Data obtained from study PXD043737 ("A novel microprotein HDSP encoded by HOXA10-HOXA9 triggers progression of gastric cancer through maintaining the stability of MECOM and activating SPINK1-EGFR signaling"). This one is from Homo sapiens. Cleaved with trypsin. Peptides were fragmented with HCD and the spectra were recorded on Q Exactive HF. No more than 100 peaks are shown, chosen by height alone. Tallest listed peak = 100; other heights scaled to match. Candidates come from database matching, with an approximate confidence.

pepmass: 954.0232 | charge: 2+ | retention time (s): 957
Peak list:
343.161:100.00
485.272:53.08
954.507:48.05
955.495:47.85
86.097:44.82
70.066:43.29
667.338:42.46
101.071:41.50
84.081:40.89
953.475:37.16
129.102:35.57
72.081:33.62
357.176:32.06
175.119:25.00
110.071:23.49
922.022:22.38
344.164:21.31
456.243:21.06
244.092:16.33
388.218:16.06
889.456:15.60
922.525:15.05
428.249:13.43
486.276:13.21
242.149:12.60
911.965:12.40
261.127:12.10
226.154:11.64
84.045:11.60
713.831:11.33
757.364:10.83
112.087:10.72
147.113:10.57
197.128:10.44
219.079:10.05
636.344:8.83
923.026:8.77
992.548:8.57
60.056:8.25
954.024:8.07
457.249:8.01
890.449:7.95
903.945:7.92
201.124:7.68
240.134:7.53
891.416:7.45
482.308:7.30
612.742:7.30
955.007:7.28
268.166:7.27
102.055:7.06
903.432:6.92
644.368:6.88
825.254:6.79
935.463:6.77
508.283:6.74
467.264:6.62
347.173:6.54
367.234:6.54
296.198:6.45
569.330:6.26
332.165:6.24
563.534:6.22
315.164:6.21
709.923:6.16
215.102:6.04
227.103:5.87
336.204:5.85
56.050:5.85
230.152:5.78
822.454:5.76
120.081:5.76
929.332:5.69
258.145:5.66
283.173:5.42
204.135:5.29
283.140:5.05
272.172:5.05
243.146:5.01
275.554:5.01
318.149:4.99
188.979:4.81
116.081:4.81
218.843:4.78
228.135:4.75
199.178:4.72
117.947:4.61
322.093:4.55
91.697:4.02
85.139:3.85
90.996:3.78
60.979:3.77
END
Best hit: VDQIIM(ox)AKPAGGPKPPSGK
P(correct): 99%
Theoretical neutral mass: 1906.0346 Da | Share of listed intensity explained: 51% | Bond coverage: 9 of 18 | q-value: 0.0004 | From protein: T-complex protein 1 subunit theta (CCT8, P50990) | Position in protein: 521-539 | Taxon: Homo sapiens | Measured neutral mass: 1906.032 Da
Assignments: 147.113 = y1, 204.135 = y2, 388.218 = y4, 485.272 = y5, 992.548 = y11, 215.102 = b2, 343.161 = b3, 456.243 = b4, 569.330 = b5, 129.102 = y1-H2O, 467.264 = y5-H2O, 315.164 = a3, 428.249 = a4, 922.022 = precursor-CH4SO^2, 954.024 = precursor^2, 283.140 = internal-PAGG, 332.165 = internal-IM(ox)A, 347.173 = internal-M(ox)AK, 357.176 = internal-DQI, 508.283 = internal-PAGGPK, 70.066 = imm. P, 72.081 = imm. V, 84.045 = imm. Q-NH3, 84.081 = imm. K-NH3, 86.097 = imm. L/I, 101.071 = imm. Q, 344.164 = b3 M+1, 457.249 = b4 M+1, 486.276 = y5 M+1, 922.525 = precursor-CH4SO^2 M+1, 923.026 = precursor-CH4SO^2 M+2